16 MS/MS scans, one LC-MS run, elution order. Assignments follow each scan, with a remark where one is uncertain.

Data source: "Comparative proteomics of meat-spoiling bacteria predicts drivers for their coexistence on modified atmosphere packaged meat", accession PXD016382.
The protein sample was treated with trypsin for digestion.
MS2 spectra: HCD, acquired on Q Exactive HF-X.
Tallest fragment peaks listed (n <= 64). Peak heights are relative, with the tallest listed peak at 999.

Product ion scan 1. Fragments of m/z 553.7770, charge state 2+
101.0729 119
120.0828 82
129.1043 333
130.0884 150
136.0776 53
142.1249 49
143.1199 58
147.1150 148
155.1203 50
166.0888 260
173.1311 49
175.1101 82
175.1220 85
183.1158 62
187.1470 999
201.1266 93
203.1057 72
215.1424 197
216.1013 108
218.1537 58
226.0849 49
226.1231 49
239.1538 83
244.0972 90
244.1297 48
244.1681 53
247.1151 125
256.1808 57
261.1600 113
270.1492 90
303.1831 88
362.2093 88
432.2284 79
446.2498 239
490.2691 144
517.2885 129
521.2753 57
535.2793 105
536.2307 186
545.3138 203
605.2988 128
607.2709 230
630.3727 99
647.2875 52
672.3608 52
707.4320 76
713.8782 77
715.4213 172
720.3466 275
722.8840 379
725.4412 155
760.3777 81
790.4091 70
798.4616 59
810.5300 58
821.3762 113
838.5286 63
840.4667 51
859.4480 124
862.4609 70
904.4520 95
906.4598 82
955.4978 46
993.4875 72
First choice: NEM[Oxidation]GILEQR as its M+1 isotope 0.90
Ion assignments: 175.12 y1 +R | 303.18 y2 +Q | 432.23 y3 +E | 545.31 y4 +L | 715.42 y6 +GI | 862.46 y7 +M[Oxidation] | 244.10 b2 +NE | 798.46 y7-CH4SO | 226.08 b2-H2O | 216.10 a2 | 521.28 precursor-CH4SO++ | 101.07 immonium Q

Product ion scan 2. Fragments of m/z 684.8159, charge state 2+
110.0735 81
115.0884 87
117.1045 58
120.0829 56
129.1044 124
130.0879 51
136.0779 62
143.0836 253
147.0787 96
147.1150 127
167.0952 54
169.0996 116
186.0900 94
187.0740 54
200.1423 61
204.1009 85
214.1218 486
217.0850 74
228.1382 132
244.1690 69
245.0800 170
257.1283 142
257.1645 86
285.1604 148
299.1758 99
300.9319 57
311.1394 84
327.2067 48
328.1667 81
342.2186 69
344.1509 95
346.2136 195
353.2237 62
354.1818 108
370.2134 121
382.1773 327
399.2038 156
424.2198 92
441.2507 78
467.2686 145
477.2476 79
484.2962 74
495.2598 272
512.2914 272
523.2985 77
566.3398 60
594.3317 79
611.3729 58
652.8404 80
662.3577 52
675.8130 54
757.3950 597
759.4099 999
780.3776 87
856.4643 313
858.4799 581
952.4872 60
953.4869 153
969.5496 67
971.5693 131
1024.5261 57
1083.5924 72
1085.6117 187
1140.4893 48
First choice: ATDYHWTTNMK as its M+1 isotope 0.35
Ion assignments: 147.12 y1 +K | 780.38 y6 | 130.09 y1-NH3 | 382.18 y6-NH3++ | 110.07 immonium H | 136.08 immonium Y

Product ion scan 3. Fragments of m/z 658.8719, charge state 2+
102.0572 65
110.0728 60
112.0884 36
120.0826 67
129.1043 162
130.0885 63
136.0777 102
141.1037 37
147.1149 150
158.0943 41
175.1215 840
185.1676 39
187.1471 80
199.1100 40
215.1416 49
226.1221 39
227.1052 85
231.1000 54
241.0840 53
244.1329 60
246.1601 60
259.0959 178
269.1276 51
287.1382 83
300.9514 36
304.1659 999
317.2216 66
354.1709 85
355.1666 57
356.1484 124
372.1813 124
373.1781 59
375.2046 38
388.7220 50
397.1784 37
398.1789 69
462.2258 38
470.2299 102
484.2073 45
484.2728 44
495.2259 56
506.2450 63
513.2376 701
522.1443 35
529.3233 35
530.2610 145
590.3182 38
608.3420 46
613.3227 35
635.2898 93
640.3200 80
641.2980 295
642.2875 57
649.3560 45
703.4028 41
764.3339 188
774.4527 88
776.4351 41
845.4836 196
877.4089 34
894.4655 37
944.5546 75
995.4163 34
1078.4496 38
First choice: EELVAAIKDAEK as its M+1 isotope 0.99
Ion assignments: 147.11 y1 +K | 462.23 y4 +DAE | 590.32 y5 +K | 703.40 y6 +I | 774.45 y7 +A | 845.48 y8 +A | 944.55 y9 +V | 529.32 y10++ +L | 259.10 b2 +EE | 372.18 b3 +L | 613.32 b6 +VAA | 129.10 y1-H2O | 130.09 y1-NH3 | 241.08 b2-H2O | 354.17 b3-H2O | 102.06 a1 | 231.10 a2 | 649.36 precursor-H2O++

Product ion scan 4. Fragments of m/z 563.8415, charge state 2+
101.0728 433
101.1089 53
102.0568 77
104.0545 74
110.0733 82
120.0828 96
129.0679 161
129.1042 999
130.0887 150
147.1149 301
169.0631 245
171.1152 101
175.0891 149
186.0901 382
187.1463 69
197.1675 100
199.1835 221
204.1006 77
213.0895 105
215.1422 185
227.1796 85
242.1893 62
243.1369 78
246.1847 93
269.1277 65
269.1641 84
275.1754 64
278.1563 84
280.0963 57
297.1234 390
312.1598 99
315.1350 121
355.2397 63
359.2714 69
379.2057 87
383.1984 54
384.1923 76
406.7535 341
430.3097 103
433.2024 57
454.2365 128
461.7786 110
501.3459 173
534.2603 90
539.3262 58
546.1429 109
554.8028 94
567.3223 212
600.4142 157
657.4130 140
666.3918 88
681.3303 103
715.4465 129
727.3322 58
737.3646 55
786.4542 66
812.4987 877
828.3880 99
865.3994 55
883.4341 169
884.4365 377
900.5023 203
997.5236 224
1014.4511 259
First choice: LLNEGALVAAR 0.40
Ion assignments: 657.41 y7 | 786.45 y8 +E | 900.50 y9 +N | 227.18 b2 +LL | 199.18 a2

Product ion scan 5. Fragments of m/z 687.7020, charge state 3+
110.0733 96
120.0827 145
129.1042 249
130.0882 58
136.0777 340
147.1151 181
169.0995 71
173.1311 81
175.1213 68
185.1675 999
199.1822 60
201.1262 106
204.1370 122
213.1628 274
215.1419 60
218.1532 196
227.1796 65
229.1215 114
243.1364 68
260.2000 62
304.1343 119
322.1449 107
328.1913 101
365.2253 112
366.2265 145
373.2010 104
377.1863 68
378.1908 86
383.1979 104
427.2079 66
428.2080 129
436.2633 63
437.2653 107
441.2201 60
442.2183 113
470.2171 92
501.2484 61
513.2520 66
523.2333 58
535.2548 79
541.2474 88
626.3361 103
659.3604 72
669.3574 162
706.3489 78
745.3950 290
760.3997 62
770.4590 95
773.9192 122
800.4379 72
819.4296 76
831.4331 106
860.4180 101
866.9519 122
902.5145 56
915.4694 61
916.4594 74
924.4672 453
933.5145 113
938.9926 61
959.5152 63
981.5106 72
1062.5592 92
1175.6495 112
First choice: VIDADGNTVIDKLTSNAEGK as its M+1 isotope 0.99
Ion assignments: 147.12 y1 +K | 204.14 y2 +G | 706.35 y7 | 819.43 y8 +L | 1062.56 y10 +DK | 1175.65 y11 +I | 773.92 y15++ | 831.43 y16++ +D | 866.95 y17++ +A | 924.47 y18++ +D | 213.16 b2 +VI | 328.19 b3 +D | 129.10 y1-H2O | 130.09 y1-NH3 | 915.47 y18-H2O++ | 981.51 b10-NH3 | 669.36 b13-NH3++ | 185.17 a2 | 173.13 int(TV-CO) | 201.13 int(TV) | 215.14 int(LT) | 229.12 int(ID)

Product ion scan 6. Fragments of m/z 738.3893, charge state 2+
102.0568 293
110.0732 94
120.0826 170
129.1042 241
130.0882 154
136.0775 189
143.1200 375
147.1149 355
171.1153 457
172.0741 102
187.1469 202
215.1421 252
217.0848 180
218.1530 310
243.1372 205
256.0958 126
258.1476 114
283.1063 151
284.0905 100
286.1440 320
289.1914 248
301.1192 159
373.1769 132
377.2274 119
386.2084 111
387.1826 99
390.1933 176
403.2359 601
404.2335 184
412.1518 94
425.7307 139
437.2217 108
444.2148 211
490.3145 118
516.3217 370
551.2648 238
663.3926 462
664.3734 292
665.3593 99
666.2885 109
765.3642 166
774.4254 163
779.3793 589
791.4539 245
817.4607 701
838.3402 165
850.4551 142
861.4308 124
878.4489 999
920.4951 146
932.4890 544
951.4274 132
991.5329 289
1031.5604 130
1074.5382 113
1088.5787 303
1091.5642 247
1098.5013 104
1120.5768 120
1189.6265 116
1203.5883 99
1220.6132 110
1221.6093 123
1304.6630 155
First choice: VADTGVDPTELMVK as its M+1 isotope 0.99
Ion assignments: 147.11 y1 +K | 377.23 y3 +MV | 490.31 y4 +L | 817.46 y7 +PTE | 932.49 y8 +D | 1031.56 y9 +V | 1088.58 y10 +G | 1189.63 y11 +T | 1304.66 y12 +D | 171.12 b2 +VA | 286.14 b3 +D | 444.21 b5 +TG | 129.10 y1-H2O | 130.09 y1-NH3 | 143.12 a2 | 258.15 a3 | 373.18 int(DTGV) | 102.06 immonium E

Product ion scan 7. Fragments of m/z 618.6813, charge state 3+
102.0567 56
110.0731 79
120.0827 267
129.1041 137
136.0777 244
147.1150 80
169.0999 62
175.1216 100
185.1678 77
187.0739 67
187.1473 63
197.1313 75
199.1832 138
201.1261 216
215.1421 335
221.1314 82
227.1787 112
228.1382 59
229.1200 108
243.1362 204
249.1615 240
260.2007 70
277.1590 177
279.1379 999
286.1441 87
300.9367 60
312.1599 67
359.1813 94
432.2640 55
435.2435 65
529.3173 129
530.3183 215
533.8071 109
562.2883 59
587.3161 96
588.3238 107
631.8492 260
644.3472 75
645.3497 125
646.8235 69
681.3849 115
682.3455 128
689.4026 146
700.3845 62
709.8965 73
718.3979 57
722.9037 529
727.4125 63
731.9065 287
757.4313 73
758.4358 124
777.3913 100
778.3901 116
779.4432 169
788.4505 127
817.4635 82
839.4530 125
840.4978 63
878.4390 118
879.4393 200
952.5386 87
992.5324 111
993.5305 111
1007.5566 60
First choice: LLNKEEITSPHVTLPY 0.85
Ion assignments: 279.14 y2 +PY | 227.18 b2 +LL | 727.41 b6 | 840.50 b7 +I | 631.85 b11++ | 681.38 b12++ +V | 731.91 b13++ +T | 788.45 b14++ +L | 722.90 b13-H2O++ | 779.44 b14-H2O++ | 199.18 a2 | 286.14 int(TSP) | 435.24 int(PHVT) | 102.06 immonium E | 110.07 immonium H | 136.08 immonium Y

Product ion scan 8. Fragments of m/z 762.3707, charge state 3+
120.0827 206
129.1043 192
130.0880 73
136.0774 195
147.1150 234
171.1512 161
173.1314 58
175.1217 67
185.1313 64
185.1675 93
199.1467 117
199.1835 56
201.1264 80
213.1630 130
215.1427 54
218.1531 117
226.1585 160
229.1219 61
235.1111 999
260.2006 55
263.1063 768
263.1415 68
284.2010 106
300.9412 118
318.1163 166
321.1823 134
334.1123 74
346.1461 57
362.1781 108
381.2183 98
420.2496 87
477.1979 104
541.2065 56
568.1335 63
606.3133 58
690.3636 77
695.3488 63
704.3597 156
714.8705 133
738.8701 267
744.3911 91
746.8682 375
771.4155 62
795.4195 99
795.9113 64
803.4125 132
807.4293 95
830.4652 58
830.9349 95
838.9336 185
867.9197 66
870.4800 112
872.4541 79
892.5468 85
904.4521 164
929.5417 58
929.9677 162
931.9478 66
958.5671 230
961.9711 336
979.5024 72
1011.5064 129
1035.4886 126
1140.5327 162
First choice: DFVDMALPEDRPEM[Oxidation]LQYAK as its M+1 isotope 0.70; DFVDM[Oxidation]ALPEDRPEMLQYAK as its M+1 isotope 0.20; DFVDMALP[Oxidation]EDRPEMLQYAK as its M+1 isotope 0.05
Ion assignments, taking the likeliest candidate: 147.12 y1 +K | 218.15 y2 +A | 381.22 y3 +Y | 746.87 y12++ | 803.41 y13++ +L | 838.93 y14++ +A | 904.45 y15++ +M | 961.97 y16++ +D | 1011.51 y17++ +V | 263.11 b2 +DF | 362.18 b3 +V | 129.10 y1-H2O | 130.09 y1-NH3 | 201.13 y2-NH3 | 714.87 y12-CH4SO++ | 771.42 y13-CH4SO++ | 872.45 y15-CH4SO++ | 929.97 y16-CH4SO++ | 979.50 y17-CH4SO++ | 235.11 a2 | 185.13 int(AL) | 318.12 int(DMA) | 346.15 int(VDM) | 120.08 immonium F | 136.08 immonium Y

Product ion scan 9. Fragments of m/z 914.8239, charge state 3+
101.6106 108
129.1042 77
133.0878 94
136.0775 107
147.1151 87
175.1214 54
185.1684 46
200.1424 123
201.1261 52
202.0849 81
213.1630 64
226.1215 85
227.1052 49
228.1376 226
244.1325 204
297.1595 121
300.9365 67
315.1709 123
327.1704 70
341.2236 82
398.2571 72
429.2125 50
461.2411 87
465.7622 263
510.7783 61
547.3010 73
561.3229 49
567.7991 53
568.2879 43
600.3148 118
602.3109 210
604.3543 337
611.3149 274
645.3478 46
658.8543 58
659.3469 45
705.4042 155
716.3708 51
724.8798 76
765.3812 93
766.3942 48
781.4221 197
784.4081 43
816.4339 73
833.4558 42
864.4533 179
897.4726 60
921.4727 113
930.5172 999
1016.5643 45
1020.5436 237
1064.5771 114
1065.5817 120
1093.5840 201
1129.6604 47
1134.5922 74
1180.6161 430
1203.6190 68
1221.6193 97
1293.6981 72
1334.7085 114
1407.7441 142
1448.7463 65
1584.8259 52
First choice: RLQYGM[Oxidation]VGVNSINISYPQTPFGGVK as its M+1 isotope 0.99
Ion assignments: 147.12 y1 +K | 604.35 y6 | 705.40 y7 +T | 833.46 y8 +Q | 930.52 y9 +P | 465.76 y9++ | 1093.58 y10 +Y | 547.30 y10++ | 1180.62 y11 +S | 1293.70 y12 +I | 1407.74 y13 +N | 398.26 b3 +RLQ | 561.32 b4 +Y | 765.38 b6 +GM[Oxidation] | 864.45 b7 +V | 921.47 b8 +G | 461.24 b8++ | 1020.54 b9 +V | 510.78 b9++ | 1134.59 b10 +N | 567.80 b10++ | 1221.62 b11 +S | 611.31 b11++ | 1334.71 b12 +I | 1448.75 b13 +N | 724.88 b13++ | 781.42 b14++ +I | 129.10 y1-H2O | 816.43 y8-NH3 | 1203.62 b11-H2O | 602.31 b11-H2O++ | 658.85 b12-H2O++ | 659.35 b12-NH3++ | 716.37 b13-NH3++ | 897.47 b16-H2O++ | 200.14 int(IN-CO) | 201.13 int(SI) | 202.08 int(NS) | 226.12 int(PQ) | 228.14 int(IN) | 297.16 int(NSI-H2O) | 315.17 int(NSI) | 327.17 int(PQT) | 341.22 int(INI) | 429.21 int(NSIN) | 136.08 immonium Y

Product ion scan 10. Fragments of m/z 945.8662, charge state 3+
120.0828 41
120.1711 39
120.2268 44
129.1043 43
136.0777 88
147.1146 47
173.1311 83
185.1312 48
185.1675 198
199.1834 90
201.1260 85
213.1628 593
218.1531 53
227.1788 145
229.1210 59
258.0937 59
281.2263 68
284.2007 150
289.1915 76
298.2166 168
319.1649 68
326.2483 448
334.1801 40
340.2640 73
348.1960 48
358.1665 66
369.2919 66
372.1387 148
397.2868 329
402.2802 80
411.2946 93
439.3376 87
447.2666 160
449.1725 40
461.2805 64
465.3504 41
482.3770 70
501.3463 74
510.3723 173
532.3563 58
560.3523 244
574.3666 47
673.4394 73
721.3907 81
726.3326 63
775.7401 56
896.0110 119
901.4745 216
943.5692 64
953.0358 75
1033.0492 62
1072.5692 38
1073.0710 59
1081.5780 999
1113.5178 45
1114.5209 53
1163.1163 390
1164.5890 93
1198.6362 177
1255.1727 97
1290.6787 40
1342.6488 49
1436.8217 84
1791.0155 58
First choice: VLILAYPC[Carbamidomethyl]NPTGVTYTKEEAIVLAAK as its M+1 isotope 0.90
Ion assignments: 147.11 y1 +K | 218.15 y2 +A | 289.19 y3 +A | 402.28 y4 +L | 501.35 y5 +V | 1436.82 y13 | 1791.02 y17 | 896.01 y17++ | 953.04 y18++ +N | 1033.05 y19++ +C[Carbamidomethyl] | 1081.58 y20++ +P | 1163.12 y21++ +Y | 1198.64 y22++ +A | 1255.17 y23++ +L | 213.16 b2 +VL | 326.25 b3 +I | 439.34 b4 +L | 510.37 b5 +A | 673.44 b6 +Y | 129.10 y1-H2O | 201.13 y2-NH3 | 1072.57 y20-H2O++ | 1073.07 y20-NH3++ | 185.17 a2 | 482.38 a5 | 185.13 int(LA) | 199.18 int(LI-CO) | 227.18 int(LI) | 258.09 int(PC[Carbamidomethyl]) | 284.20 int(AIV) | 298.22 int(ILA) | 340.26 int(LIL) | 348.20 int(LAY) | 372.14 int(PC[Carbamidomethyl]N) | 397.29 int(AIVL) | 461.28 int(ILAY) | 136.08 immonium Y

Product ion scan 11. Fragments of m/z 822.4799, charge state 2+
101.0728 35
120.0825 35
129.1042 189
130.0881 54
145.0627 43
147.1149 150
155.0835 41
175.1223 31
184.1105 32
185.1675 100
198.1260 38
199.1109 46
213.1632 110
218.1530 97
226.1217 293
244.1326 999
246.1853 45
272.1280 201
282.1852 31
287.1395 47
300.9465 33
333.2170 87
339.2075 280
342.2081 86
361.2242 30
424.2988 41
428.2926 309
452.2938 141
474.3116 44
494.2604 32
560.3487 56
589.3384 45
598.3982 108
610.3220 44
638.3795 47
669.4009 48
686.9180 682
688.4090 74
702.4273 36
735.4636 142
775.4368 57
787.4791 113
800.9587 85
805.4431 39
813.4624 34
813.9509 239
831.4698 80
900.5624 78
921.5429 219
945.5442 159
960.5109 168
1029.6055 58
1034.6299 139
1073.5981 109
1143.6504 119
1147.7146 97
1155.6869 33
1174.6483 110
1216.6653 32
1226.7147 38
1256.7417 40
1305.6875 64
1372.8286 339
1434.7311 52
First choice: [Carbamidomethyl]-DVPQLIWHGLPLAK 0.70
Ion assignments: 147.11 y1 +K | 218.15 y2 +A | 428.29 y4 +PL | 598.40 y6 +GL | 735.46 y7 +H | 921.54 y8 +W | 1034.63 y9 +I | 1147.71 y10 +L | 1372.83 y12 +PQ | 686.92 y12++ | 272.13 b2 +[Carbamidomethyl]-DV | 610.32 b5 +PQL | 1216.67 b10 | 129.10 y1-H2O | 130.09 y1-NH3 | 145.06 a1 | 244.13 a2 | 198.13 int(PQ-CO) | 226.12 int(PQ) | 282.19 int(PLA) | 339.21 int(PQL) | 452.29 int(PQLI) | 494.26 int(IWHG) | 638.38 int(PQLIW) | 775.44 int(PQLIWH) | 101.07 immonium Q

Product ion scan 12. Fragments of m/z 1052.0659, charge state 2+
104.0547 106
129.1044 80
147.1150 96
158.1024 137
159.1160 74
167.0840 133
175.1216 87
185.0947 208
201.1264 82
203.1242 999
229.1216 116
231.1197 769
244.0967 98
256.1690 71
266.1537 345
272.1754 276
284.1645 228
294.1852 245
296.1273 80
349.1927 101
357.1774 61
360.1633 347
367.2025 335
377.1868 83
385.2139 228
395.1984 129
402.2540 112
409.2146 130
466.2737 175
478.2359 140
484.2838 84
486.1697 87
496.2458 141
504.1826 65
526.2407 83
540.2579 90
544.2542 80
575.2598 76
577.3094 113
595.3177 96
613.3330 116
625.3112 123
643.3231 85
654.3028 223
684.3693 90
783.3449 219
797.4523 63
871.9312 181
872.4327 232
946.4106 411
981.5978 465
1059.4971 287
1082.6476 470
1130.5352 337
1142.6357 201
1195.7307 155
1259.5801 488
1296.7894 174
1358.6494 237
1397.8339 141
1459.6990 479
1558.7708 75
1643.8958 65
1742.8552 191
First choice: MSIQDMTTITPQQLINIR 0.90
Ion assignments: 175.12 y1 +R | 402.25 y3 +NI | 981.60 y8 | 1082.65 y9 +T | 1195.73 y10 +I | 1296.79 y11 +T | 1397.83 y12 +T | 1643.90 y14 +DM | 575.26 b5 | 104.05 immonium M

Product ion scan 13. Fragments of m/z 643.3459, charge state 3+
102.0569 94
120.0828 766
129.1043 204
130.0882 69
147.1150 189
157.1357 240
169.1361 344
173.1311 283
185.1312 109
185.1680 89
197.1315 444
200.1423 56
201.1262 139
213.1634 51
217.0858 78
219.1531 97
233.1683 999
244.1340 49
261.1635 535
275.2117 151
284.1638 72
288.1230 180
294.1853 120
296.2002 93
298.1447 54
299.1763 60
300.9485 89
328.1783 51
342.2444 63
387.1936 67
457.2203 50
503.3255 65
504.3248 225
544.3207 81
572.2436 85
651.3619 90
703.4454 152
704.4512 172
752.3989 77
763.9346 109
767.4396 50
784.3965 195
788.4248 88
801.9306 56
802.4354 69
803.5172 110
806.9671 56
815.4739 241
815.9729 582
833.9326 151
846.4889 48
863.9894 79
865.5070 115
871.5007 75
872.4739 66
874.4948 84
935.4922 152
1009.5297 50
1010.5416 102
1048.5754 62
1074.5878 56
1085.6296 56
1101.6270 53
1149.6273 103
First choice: LFVSEAMTIFHM[Oxidation]PLFK as its M+1 isotope 0.99
Ion assignments: 147.12 y1 +K | 294.19 y2 +F | 504.32 y4 +PL | 651.36 y5 +M[Oxidation] | 788.42 y6 +H | 935.49 y7 +F | 1048.58 y8 +I | 1149.63 y9 +T | 784.40 y13++ | 833.93 y14++ +V | 261.16 b2 +LF | 129.10 y1-H2O | 130.09 y1-NH3 | 1085.63 y9-CH4SO | 752.40 y13-CH4SO++ | 801.93 y14-CH4SO++ | 233.17 a2 | 288.12 int(SEA) | 387.19 int(VSEA) | 102.06 immonium E | 120.08 immonium F | 802.44 y14-CH4SO++ 13C

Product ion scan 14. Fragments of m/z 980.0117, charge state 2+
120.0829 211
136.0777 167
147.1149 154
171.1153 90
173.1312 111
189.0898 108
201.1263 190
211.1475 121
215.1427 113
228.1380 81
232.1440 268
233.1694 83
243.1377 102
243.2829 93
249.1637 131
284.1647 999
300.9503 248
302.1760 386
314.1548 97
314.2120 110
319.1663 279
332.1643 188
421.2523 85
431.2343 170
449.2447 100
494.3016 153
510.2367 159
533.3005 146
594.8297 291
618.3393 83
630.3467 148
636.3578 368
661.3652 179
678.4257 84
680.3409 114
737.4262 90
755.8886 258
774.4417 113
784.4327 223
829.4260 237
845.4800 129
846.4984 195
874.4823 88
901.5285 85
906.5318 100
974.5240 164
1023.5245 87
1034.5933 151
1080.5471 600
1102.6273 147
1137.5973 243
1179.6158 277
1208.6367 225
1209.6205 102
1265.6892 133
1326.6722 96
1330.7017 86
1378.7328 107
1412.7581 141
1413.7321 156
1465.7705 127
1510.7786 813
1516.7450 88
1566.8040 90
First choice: STIFPSFVGTT[Formyl]IAVYDGR 0.45; STIFPSFVGT[Formyl]TIAVYDGR 0.45
Ion assignments, taking the likeliest candidate: 232.14 y2 +GR | 510.24 y4 +YD | 680.34 y6 +AV | 1023.52 y9 +TT[Formyl]I | 1080.55 y10 +G | 1179.62 y11 +V | 1326.67 y12 +F | 1413.73 y13 +S | 1510.78 y14 +P | 755.89 y14++ | 829.43 y15++ +F | 189.09 b2 +ST | 302.18 b3 +I | 449.24 b4 +F | 284.16 b3-H2O | 431.23 b4-H2O | 421.25 a4 | 171.12 int(AV) | 215.14 int(TI) | 243.14 int(T[Formyl]I) | 314.15 int(FPS-H2O) | 332.16 int(FPS) | 120.08 immonium F | 136.08 immonium Y

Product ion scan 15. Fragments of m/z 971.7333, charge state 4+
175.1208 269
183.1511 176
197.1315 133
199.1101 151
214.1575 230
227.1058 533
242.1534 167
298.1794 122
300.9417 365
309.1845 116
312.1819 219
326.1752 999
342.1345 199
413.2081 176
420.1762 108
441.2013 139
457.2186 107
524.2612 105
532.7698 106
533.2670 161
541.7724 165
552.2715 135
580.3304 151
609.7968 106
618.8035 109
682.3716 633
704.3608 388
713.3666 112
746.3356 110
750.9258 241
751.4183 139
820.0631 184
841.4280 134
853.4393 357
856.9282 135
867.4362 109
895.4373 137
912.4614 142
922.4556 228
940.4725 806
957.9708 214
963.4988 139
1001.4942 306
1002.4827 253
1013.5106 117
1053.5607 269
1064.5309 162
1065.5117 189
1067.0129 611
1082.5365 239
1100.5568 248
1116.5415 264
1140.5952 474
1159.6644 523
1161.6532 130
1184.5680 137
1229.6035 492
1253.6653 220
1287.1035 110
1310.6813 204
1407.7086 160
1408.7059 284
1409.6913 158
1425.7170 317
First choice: QLYIDHAATSPIDPEVMSAMVDNMLSISGNPSSVHR as its M+1 isotope 0.99
Ion assignments: 175.12 y1 +R | 312.18 y2 +H | 682.37 y6 | 853.44 y8 +GN | 940.47 y9 +S | 1053.56 y10 +I | 1140.60 y11 +S | 1253.67 y12 +L | 856.93 y16++ | 922.46 y17++ +M | 957.97 y18++ +A | 1001.49 y19++ +S | 1067.01 y20++ +M | 1116.54 y21++ +V | 1229.60 y23++ +PE | 820.06 y23+++ | 1287.10 y24++ +D | 242.15 b2 +QL | 841.43 b7 | 912.46 b8 +A | 1013.51 b9 +T | 1100.56 b10 +S | 1310.68 b12 +PI | 1425.72 b13 +D | 713.37 b13++ | 895.44 b8-NH3 | 1082.54 b10-H2O | 541.77 b10-H2O++ | 1407.71 b13-H2O | 1408.71 b13-NH3 | 704.36 b13-H2O++ | 867.44 b16-NH3++ | 1184.57 b22-NH3++ | 214.16 a2 | 199.11 int(PE-CO) | 227.11 int(PE) | 298.18 int(SPI) | 326.18 int(PID) | 342.13 int(DPE) | 413.21 int(SPID) | 441.20 int(DPEV) | 457.22 int(PEVM) | 552.27 int(PIDPE)

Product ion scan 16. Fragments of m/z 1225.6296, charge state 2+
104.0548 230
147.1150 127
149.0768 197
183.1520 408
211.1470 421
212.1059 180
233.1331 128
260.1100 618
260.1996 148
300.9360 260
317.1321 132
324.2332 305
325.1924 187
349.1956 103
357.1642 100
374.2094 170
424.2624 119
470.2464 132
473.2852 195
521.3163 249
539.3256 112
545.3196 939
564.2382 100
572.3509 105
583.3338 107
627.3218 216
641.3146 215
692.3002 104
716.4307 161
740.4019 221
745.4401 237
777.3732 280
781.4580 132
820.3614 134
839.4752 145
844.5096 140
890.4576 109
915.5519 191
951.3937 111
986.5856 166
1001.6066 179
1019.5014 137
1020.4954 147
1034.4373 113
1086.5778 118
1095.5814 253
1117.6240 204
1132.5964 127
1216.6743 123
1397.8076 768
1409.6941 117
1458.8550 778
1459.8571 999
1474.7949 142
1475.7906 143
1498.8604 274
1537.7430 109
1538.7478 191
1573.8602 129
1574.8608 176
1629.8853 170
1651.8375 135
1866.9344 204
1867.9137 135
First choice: VYGEDGAQMTPEAVATIVEELVK as its M+1 isotope 0.90
Ion assignments: 147.12 y1 +K | 716.43 y6 | 1001.61 y9 +ATI | 1397.81 y13 | 1498.86 y14 +T | 1629.89 y15 +M | 564.24 b5 | 692.30 b7 +GA | 820.36 b8 +Q | 951.39 b9 +M | 1034.44 b10-H2O | 104.05 immonium M